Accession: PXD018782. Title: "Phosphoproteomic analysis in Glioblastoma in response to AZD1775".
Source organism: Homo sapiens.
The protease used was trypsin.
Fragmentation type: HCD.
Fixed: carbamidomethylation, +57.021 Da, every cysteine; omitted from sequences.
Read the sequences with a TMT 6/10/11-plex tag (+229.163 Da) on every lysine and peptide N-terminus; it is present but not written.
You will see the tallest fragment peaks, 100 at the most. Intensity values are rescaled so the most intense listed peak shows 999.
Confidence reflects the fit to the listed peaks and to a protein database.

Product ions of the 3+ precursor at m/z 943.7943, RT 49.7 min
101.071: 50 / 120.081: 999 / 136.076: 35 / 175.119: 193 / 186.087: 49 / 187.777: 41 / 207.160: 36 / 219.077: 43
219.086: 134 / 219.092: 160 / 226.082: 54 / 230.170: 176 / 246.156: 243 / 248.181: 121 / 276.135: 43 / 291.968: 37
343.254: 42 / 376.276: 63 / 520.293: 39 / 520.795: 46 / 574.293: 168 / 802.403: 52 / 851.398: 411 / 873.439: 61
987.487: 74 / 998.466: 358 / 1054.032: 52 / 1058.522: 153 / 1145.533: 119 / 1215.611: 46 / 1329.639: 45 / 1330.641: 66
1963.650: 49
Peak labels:
175.119	y1 +R
246.156	y2 +A
574.293	y5 +NVD
802.403	y7 +LD
873.439	y8 +A
987.487	y9 +N
1058.522	y10 +A
1329.639	y13 +DGV
343.254	b1 +I
851.398	b5
998.466	b6 +F
1145.533	b7 +F
186.087	AN internal
276.135	FQ internal
101.071	imm(Q)
120.081	imm(F)
136.076	imm(Y)
230.170	intact tag
1330.641	y13 iso1
Candidates, best first: {"IYDDDFFQNLDGVANALDNVDAR": "99%"}
Mass error: +5.5 ppm
Protein: Ubiquitin-like modifier-activating enzyme 1 (UBA1, P22314)
Protein positions: 559-581
Stretches of unproven order: Y2-D5, Q8-L10, D11-V13, L17-D18, N19-D21